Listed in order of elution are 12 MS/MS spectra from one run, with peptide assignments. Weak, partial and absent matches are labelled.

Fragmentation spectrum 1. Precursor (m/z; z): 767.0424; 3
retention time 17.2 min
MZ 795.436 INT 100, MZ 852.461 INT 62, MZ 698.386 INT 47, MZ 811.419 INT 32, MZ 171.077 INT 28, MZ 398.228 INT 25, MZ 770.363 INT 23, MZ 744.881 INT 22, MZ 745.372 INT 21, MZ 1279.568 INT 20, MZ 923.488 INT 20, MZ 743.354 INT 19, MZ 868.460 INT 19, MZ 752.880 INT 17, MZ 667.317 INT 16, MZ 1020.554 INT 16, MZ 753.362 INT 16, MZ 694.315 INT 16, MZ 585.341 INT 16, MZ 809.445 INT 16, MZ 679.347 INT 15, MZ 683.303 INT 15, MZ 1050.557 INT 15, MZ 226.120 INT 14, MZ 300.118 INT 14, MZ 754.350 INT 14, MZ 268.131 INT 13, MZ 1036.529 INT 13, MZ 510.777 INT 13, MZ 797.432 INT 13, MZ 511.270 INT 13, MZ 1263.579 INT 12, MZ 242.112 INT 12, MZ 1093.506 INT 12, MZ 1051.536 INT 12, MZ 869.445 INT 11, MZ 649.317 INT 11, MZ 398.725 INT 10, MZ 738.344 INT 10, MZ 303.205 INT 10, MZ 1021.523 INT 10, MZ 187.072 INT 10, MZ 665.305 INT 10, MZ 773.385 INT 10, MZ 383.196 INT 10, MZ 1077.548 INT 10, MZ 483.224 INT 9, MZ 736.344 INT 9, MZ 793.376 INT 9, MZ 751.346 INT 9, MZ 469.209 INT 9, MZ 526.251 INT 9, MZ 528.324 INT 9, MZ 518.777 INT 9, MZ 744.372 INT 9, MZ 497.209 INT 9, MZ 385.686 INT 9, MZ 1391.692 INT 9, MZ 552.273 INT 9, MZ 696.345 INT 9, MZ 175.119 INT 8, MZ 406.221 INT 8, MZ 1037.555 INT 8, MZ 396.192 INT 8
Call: GEGGP[+15.9949]P[+15.9949]GVAGPP[+15.9949]GGSGPAGPP[+15.9949]GPQGVK, probability 0.55; or GEGGPP[+15.9949]GVAGP[+15.9949]P[+15.9949]GGSGPAGPP[+15.9949]GPQGVK, probability 0.15
Ion assignments for the leading candidate:
* 171.08 = int(GP[+15.9949])
* 187.07 = b2
* 226.12 = int(PQ)
* 268.13 = int(GPP[+15.9949])
* 303.21 = y3
* 383.20 = int(P[+15.9949]P[+15.9949]GV)
* 396.19 = int(P[+15.9949]GPQ)
* 398.23 = y8^2
* 469.21 = int(PP[+15.9949]GGSG)
* 510.78 = y11^2
* 528.32 = y5
* 585.34 = y6
* 683.30 = b8
* 696.35 = y16^2
* 698.39 = y7
* 744.88 = y17^2
* 754.35 = b9
* 773.39 = y18^2
* 795.44 = y8
* 852.46 = y9
* 923.49 = y10
* 1020.55 = y11
* 1077.55 = y12
* 1279.57 = b16
* 1391.69 = y16

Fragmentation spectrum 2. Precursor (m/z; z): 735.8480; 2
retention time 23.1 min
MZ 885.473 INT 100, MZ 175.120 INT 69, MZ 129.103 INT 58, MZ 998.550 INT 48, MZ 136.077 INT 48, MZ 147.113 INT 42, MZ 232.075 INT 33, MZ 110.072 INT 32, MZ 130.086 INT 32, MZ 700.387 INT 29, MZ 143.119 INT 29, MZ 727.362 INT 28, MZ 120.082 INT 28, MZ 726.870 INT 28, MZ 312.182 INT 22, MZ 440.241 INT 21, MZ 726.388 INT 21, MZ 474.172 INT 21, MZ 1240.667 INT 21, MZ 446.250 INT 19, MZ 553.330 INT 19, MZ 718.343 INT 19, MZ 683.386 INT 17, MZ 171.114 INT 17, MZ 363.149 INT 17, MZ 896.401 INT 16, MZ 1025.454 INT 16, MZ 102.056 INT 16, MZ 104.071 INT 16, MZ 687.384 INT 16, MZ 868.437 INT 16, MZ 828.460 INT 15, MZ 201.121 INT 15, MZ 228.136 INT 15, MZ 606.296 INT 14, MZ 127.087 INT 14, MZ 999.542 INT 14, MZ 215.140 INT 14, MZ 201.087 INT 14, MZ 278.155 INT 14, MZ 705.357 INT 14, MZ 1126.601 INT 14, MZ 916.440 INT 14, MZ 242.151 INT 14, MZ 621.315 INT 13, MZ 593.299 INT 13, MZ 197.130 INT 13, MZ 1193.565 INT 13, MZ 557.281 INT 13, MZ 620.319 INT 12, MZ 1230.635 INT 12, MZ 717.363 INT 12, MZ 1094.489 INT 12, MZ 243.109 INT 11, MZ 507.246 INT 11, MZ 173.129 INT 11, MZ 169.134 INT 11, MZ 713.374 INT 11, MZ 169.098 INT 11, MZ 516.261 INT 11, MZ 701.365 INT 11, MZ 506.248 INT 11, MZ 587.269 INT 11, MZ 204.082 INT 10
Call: K[+14.0157]SFPC[+57.0215]FDEPAMK, probability 0.35
Ion assignments:
* 102.06 = imm(E)
* 120.08 = imm(F)
* 129.10 = y1-18
* 130.09 = y1-17
* 147.11 = y1
* 278.16 = y2
* 446.25 = y4
* 557.28 = y5-18
* 896.40 = b7
* 1025.45 = b8

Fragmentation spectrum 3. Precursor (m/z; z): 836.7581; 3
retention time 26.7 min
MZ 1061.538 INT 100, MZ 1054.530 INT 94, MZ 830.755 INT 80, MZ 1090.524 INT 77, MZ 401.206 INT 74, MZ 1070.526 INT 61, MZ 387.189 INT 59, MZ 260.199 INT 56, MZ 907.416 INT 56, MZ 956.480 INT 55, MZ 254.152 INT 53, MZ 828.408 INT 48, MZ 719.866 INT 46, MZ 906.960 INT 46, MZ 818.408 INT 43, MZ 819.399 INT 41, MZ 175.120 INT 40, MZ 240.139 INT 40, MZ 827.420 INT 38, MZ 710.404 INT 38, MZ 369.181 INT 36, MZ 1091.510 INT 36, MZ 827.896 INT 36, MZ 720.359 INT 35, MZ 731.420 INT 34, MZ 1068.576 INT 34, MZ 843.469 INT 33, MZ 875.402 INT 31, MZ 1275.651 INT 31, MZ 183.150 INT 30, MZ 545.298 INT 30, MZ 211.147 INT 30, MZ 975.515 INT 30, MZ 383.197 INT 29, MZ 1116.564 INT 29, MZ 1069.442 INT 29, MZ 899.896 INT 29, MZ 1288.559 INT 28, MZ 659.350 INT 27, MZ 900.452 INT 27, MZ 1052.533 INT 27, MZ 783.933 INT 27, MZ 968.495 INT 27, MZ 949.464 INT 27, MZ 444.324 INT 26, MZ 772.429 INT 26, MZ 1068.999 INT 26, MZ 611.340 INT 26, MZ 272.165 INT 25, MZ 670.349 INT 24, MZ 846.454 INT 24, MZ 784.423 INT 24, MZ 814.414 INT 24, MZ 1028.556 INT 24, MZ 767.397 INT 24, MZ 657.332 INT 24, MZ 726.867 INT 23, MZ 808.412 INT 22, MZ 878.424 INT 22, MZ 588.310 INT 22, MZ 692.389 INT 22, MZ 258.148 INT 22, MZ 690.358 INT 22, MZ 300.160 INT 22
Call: EK[+14.0157]EPIVGSTDYGKDEDSAEALLK, probability 0.55; or E[+14.0157]KEPIVGSTDYGKDEDSAEALLK, probability 0.20; or EKE[+14.0157]PIVGSTDYGKDEDSAEALLK, probability 0.10
Protein match: Spectrin alpha chain, non-erythrocytic 1 (SPTAN1, Q13813) | Protein's organism: Homo sapiens
Ion assignments for the leading candidate:
* 254.15 = b2-18
* 260.20 = y2
* 272.17 = b2
* 383.20 = b3-18
* 401.21 = b3
* 444.32 = y4
* 611.34 = b5
* 692.39 = b6-18
* 710.40 = b6
* 719.87 = y13^2
* 731.42 = y7
* 819.40 = y15-17^2
* 827.90 = y15^2
* 830.76 = prec-18^3
* 846.45 = y8
* 949.46 = y18^2
* 975.52 = y9
* 1052.53 = b10-18
* 1054.53 = y20^2
* 1070.53 = b10
* 1090.52 = y10
* 1275.65 = y12

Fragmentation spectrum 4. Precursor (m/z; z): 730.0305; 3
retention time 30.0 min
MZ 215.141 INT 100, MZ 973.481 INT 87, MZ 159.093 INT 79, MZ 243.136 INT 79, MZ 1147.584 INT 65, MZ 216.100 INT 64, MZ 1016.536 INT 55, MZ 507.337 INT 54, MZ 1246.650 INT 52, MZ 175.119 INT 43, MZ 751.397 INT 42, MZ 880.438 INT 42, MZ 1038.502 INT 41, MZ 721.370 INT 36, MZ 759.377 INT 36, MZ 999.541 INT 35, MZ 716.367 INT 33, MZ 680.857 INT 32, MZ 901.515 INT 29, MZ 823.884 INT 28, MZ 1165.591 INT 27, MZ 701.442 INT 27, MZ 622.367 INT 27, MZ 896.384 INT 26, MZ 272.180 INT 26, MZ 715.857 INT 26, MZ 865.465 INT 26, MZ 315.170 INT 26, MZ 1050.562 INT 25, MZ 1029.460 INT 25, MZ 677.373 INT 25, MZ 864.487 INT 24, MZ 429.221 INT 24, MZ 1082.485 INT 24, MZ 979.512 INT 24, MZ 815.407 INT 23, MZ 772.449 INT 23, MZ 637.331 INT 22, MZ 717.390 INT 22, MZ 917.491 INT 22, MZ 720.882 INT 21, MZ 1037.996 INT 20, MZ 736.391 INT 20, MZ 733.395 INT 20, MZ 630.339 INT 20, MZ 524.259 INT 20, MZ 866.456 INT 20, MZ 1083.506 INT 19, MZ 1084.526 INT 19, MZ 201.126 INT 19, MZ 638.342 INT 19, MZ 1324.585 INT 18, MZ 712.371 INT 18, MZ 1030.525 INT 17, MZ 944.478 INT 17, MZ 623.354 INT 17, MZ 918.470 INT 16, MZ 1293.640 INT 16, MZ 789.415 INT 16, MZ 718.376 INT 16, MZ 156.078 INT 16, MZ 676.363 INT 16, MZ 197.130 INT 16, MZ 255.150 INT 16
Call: IEWLESHQDADIEDFK[+14.0157]AK, probability 0.80; or IEWLESHQDADIEDFKAK[+14.0157], probability 0.10
Protein match: Endoplasmic reticulum chaperone BiP (HSPA5, P11021) | Protein's organism: Homo sapiens
Ion assignments for the leading candidate:
* 159.09 = imm(W)
* 201.13 = y2-17
* 215.14 = a2
* 243.14 = b2
* 429.22 = b3
* 507.34 = y4
* 622.37 = y5
* 715.86 = y12^2
* 733.40 = y6-18
* 751.40 = y6
* 759.38 = y13^2
* 823.88 = y14^2
* 864.49 = y7
* 880.44 = y15^2
* 973.48 = y16^2
* 979.51 = y8
* 1029.46 = y17-17^2
* 1038.00 = y17^2
* 1038.50 = y17^2 M+1
* 1050.56 = y9
* 1147.58 = y10-18
* 1165.59 = y10
* 1293.64 = y11
* 1324.59 = b11

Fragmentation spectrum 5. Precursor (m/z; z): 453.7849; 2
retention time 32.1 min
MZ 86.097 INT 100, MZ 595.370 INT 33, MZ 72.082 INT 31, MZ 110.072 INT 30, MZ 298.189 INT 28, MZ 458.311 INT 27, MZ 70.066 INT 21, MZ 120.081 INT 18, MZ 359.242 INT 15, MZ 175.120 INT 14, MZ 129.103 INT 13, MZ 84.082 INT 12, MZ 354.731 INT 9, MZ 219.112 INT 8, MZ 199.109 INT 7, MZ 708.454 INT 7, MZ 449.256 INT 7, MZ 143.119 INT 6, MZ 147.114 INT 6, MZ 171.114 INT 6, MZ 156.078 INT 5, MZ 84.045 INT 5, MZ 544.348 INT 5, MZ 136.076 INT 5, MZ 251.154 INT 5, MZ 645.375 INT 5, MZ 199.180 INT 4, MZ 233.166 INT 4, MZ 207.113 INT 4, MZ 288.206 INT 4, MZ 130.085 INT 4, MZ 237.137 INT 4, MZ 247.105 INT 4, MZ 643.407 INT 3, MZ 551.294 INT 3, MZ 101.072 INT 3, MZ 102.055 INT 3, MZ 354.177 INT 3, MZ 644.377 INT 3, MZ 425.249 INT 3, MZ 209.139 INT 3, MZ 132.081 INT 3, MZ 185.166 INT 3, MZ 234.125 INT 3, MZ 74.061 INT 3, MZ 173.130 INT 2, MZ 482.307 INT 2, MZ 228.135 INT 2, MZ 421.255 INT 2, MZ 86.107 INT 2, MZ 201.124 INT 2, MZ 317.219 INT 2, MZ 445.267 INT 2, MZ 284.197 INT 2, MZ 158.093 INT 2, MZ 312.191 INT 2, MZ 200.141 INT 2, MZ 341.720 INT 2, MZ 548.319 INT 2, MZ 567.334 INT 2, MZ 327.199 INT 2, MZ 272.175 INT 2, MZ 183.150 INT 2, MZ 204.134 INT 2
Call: [+27.9949]-AVLHVALR, probability 0.85
PTMs: formylation on the N-terminus | Molecular formula: C41H71N13O10 | Backbone bonds with an ion: 6 of 7 | Protein match: Glucose-6-phosphate isomerase (GPI, P06744) | Protein's organism: Homo sapiens | Residues the ladder does not order: A1-V2
Ion assignments:
* 72.08 = imm(V)
* 86.10 = imm(L/I)
* 110.07 = imm(H)
* 158.09 = y1-17
* 171.11 = a2
* 175.12 = y1
* 199.11 = b2
* 209.14 = int(HV-28)
* 237.14 = int(HV)
* 284.20 = a3
* 288.21 = y2
* 298.19 = y5^2
* 312.19 = b3
* 354.73 = y6^2
* 359.24 = y3
* 421.26 = a4
* 445.27 = prec-17^2
* 449.26 = b4
* 458.31 = y4
* 548.32 = b5
* 595.37 = y5
* 708.45 = y6

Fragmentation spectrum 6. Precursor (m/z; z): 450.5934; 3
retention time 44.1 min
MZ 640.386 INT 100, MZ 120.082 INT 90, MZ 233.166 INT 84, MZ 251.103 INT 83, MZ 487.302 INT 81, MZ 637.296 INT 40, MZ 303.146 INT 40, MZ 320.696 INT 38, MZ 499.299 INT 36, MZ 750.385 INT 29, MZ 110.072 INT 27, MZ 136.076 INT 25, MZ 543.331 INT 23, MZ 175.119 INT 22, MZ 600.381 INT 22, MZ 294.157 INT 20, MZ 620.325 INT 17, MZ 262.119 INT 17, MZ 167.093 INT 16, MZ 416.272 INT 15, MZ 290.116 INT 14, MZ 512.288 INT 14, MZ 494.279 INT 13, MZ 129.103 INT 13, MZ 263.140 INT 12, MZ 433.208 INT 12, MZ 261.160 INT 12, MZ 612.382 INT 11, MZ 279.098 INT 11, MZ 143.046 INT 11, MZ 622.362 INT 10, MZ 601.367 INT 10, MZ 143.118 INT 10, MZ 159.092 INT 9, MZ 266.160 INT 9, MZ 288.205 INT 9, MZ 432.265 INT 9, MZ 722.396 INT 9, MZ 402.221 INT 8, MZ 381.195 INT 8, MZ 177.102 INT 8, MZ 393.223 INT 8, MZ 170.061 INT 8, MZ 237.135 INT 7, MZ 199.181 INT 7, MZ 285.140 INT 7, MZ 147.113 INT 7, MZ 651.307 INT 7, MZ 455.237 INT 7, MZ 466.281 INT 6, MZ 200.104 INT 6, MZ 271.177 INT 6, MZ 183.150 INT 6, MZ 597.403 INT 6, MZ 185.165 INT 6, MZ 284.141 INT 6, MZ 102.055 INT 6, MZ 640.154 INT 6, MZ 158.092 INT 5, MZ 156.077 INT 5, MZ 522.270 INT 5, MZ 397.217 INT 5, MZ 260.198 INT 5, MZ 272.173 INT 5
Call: H[+57.0215]VVEDLIAQIR, probability 0.55; or [+57.0215]-HVVEDLIAQIR, probability 0.15
Ion assignments for the leading candidate:
* 102.06 = imm(E)
* 110.07 = imm(H)
* 158.09 = y1-17
* 167.09 = a1
* 175.12 = y1
* 266.16 = a2
* 271.18 = y2-17
* 288.21 = y2
* 294.16 = b2
* 393.22 = b3
* 487.30 = y4
* 522.27 = b4
* 600.38 = y5
* 637.30 = b5
* 750.39 = b6

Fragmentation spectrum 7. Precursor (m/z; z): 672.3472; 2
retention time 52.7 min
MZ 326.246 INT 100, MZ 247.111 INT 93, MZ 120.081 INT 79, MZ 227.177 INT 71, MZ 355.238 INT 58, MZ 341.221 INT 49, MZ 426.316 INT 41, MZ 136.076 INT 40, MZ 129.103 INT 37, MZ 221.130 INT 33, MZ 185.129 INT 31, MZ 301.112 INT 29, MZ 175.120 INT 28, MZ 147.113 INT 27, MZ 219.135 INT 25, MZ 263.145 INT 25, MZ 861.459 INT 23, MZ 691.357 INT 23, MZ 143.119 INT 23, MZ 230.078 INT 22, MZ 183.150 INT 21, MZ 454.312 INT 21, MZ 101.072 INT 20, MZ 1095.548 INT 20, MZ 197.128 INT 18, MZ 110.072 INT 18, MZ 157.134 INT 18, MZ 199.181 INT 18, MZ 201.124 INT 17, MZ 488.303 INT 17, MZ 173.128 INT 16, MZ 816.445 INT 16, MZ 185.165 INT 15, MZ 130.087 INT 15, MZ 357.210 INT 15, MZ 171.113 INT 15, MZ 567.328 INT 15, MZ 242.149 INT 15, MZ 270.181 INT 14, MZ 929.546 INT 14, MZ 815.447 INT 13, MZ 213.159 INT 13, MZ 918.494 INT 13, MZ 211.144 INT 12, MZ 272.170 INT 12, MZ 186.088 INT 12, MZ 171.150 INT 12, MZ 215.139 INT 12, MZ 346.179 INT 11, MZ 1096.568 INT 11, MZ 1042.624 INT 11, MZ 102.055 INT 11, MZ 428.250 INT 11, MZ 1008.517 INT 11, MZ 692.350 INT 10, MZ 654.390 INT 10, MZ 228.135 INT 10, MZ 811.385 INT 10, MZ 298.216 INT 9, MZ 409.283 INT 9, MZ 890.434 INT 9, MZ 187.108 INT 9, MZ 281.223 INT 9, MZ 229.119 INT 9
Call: TFSFGLGAFSGPR, probability 0.65
Ion assignments:
* 120.08 = imm(F)
* 175.12 = y1
* 221.13 = a2
* 272.17 = y2
* 346.18 = y7^2
* 691.36 = y7
* 692.35 = b7-18
* 861.46 = y9
* 1008.52 = y10
* 1095.55 = y11

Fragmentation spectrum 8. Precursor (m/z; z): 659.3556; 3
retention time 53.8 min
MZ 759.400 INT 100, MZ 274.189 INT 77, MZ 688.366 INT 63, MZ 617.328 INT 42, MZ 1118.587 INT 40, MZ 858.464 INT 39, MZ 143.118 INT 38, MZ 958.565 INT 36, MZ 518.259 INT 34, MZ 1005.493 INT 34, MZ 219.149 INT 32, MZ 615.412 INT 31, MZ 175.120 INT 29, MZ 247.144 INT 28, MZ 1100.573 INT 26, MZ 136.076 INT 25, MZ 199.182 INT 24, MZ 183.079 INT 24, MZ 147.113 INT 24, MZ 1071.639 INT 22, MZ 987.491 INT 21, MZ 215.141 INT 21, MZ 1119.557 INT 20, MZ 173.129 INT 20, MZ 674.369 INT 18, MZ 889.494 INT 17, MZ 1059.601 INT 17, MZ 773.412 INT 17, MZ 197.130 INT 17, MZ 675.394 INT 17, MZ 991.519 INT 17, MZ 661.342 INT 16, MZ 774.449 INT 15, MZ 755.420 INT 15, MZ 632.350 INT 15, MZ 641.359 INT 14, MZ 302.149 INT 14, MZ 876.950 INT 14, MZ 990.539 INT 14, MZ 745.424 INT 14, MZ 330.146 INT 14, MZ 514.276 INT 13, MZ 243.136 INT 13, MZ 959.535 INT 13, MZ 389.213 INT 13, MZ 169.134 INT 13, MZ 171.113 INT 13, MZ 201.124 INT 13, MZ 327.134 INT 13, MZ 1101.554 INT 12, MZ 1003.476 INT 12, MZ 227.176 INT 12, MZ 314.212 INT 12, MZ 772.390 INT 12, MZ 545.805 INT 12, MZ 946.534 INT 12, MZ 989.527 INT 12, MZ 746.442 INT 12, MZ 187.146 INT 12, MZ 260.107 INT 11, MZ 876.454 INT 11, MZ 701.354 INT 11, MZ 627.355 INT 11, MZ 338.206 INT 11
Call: ESQFLK[+14.0157]EELVAAVEDVR, probability 0.60; or ESQFLKE[+14.0157]ELVAAVEDVR, probability 0.25
Protein match: Catenin alpha-1 (CTNNA1, P35221) | Protein's organism: Homo sapiens
Ion assignments for the leading candidate:
* 175.12 = y1
* 274.19 = y2
* 327.13 = b3-18
* 389.21 = y3
* 518.26 = y4
* 617.33 = y5
* 688.37 = y6
* 759.40 = y7
* 858.46 = y8
* 876.45 = b7
* 987.49 = b8-18
* 1005.49 = b8
* 1101.55 = b9-17
* 1118.59 = b9

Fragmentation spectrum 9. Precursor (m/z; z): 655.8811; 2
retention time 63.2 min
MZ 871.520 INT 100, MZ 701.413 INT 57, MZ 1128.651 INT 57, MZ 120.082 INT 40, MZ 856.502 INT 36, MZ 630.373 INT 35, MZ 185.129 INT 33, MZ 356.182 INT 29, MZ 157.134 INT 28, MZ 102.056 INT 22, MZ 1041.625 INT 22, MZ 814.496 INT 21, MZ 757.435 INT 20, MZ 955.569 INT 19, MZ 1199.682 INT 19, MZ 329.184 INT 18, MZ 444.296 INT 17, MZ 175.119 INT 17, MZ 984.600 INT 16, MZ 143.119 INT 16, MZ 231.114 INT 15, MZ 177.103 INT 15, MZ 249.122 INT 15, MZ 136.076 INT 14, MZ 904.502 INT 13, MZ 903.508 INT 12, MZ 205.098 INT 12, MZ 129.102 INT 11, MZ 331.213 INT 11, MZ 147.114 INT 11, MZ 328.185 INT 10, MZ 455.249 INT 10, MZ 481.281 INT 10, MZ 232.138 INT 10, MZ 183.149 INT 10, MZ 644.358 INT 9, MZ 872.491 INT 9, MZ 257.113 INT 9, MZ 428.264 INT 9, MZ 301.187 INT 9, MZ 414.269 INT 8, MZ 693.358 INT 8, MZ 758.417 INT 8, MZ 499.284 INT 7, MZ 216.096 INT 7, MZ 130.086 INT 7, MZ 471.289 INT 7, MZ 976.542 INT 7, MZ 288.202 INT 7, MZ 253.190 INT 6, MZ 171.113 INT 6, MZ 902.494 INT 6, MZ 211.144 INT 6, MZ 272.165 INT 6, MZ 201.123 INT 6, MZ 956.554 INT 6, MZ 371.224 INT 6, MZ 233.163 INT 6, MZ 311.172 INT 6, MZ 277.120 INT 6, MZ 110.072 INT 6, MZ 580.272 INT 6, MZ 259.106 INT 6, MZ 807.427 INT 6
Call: [+27.9949]-IDVVVNNAGILR, probability 0.80
Ion assignments:
* 175.12 = y1
* 257.11 = b2
* 288.20 = y2
* 328.19 = a3
* 356.18 = b3
* 455.25 = b4
* 757.44 = y7
* 856.50 = y8
* 955.57 = y9

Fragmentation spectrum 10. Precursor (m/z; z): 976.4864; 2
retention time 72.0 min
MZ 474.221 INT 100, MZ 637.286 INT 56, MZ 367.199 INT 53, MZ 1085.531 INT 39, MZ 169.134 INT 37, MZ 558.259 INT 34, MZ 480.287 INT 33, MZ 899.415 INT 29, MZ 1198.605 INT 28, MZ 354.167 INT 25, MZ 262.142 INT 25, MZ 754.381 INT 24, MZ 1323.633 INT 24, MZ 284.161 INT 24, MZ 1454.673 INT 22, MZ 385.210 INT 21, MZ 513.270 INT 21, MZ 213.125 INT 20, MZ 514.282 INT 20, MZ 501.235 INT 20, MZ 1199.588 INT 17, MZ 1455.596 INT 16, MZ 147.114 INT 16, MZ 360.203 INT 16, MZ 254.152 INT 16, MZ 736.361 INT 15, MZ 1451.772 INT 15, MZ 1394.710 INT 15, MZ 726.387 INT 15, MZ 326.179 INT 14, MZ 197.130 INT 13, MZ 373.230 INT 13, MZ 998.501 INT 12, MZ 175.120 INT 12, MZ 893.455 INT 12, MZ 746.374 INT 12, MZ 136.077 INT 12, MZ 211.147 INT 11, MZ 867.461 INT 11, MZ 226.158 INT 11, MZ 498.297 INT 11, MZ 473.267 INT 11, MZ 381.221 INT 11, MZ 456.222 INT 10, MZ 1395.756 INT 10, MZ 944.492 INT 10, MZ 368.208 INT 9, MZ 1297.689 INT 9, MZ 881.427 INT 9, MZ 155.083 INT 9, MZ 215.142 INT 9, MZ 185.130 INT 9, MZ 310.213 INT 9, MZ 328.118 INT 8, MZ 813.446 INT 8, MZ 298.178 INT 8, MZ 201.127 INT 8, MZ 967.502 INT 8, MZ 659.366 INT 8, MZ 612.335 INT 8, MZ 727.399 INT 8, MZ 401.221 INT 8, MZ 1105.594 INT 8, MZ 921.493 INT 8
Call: [+27.9949]-AIATLMSDEVFHDIAYK, probability 0.85
PTMs: formylation on the N-terminus | Molecular formula: C88H134N20O28S | Backbone bonds with an ion: 8 of 16 | Protein match: Electrogenic sodium bicarbonate cotransporter 1 (SLC4A4, Q9Y6R1) | Protein's organism: Homo sapiens | Residues the ladder does not order: A1-I2, S7-V10, F11-I14, A15-Y16
Ion assignments:
* 136.08 = imm(Y)
* 147.11 = y1
* 185.13 = a2
* 213.13 = b2
* 284.16 = b3
* 367.20 = b4-18
* 381.22 = y3
* 385.21 = b4
* 480.29 = b5-18
* 498.30 = b5
* 893.46 = y7
* 1323.63 = y11
* 1454.67 = y12

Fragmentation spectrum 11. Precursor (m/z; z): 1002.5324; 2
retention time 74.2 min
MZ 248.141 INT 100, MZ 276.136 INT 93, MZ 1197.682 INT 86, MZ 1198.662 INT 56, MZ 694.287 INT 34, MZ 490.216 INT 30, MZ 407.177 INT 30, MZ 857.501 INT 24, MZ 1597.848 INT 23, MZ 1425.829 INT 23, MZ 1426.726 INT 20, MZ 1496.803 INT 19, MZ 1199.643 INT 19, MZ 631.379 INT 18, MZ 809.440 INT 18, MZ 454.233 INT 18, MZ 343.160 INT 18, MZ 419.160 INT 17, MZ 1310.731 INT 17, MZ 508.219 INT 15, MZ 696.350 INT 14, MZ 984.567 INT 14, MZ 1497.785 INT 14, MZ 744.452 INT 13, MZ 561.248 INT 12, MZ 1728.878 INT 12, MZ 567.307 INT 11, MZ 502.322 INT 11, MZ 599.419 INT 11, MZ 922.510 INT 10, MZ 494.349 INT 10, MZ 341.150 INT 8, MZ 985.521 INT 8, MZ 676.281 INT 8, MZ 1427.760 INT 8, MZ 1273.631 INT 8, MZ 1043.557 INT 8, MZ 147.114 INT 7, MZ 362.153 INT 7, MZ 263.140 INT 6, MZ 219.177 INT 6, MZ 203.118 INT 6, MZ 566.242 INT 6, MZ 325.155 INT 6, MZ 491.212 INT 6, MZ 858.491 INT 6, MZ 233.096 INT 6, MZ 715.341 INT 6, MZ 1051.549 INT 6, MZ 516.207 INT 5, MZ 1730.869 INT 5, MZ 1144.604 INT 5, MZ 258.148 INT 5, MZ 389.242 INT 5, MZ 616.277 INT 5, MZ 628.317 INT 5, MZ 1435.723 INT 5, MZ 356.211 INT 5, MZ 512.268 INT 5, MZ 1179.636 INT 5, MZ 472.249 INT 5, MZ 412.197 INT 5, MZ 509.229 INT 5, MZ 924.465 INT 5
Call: [+57.0215]-AFMTADLPNELIELLEK, probability 0.75
Ion assignments:
* 147.11 = y1
* 233.10 = int(MT)
* 248.14 = a2
* 258.15 = y2-18
* 276.14 = b2
* 389.24 = y3
* 407.18 = b3
* 419.16 = int(MTAD)
* 454.23 = int(LPNE)
* 490.22 = b4-18
* 502.32 = y4
* 508.22 = b4
* 561.25 = b5-18
* 676.28 = b6-18
* 694.29 = b6
* 744.45 = y6
* 1197.68 = y10
* 1310.73 = y11
* 1496.80 = y13
* 1597.85 = y14
* 1728.88 = b15

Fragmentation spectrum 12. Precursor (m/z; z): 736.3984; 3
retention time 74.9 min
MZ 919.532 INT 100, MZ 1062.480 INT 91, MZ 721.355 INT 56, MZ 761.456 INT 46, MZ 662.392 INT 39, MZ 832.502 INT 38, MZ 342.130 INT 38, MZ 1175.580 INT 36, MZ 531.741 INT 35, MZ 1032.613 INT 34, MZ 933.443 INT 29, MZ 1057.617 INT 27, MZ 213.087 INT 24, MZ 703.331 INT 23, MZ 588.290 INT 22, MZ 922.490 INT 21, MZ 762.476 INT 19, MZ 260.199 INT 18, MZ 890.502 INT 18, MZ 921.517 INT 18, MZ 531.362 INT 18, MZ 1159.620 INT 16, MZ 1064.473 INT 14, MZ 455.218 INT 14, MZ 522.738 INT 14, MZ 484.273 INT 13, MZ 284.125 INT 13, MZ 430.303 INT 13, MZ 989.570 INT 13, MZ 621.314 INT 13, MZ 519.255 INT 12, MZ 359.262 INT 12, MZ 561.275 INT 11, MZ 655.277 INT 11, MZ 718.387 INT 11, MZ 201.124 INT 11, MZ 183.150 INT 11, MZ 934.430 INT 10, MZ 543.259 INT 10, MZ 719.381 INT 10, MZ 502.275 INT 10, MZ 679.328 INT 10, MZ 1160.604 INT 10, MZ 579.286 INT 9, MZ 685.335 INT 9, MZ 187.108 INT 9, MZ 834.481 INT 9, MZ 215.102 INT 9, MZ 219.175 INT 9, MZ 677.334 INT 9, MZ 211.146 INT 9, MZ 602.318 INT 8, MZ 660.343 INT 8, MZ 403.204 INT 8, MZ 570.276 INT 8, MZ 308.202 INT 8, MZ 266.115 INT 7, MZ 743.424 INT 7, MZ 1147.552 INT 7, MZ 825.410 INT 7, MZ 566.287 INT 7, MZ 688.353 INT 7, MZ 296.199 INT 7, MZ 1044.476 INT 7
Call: GGFK[+14.0157]DTTPDELLSAVMTAVLK, probability 0.65; or GGFKD[+14.0157]TTPDELLSAVMTAVLK, probability 0.20
Protein match: 3-ketoacyl-CoA thiolase, peroxisomal (ACAA1, P09110) | Protein's organism: Homo sapiens
Ion assignments for the leading candidate:
* 201.12 = int(LS)
* 213.09 = int(PD)
* 260.20 = y2
* 342.13 = int(PDE)
* 359.26 = y3
* 403.20 = int(AVMT)
* 430.30 = y4
* 455.22 = int(PDEL)
* 519.26 = b5
* 522.74 = b10-18^2
* 531.74 = b10^2
* 579.29 = b11-18^2
* 588.29 = b11^2
* 662.39 = y6
* 679.33 = b13-18^2
* 688.35 = b13^2
* 703.33 = b7-18
* 721.36 = b7
* 761.46 = y7
* 832.50 = y8
* 919.53 = y9
* 933.44 = b9
* 1032.61 = y10
* 1044.48 = b10-18
* 1062.48 = b10
* 1175.58 = b11

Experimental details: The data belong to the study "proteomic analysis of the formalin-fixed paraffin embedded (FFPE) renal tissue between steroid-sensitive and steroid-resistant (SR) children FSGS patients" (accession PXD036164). The sample was obtained from Homo sapiens. Experimental condition: material: kidney biopsy, formalin-fixed paraffin-embedded; clinical group: focal segmental glomerulosclerosis (children). The digesting enzyme was trypsin. MS/MS on Q Exactive HF, fragmentation by HCD.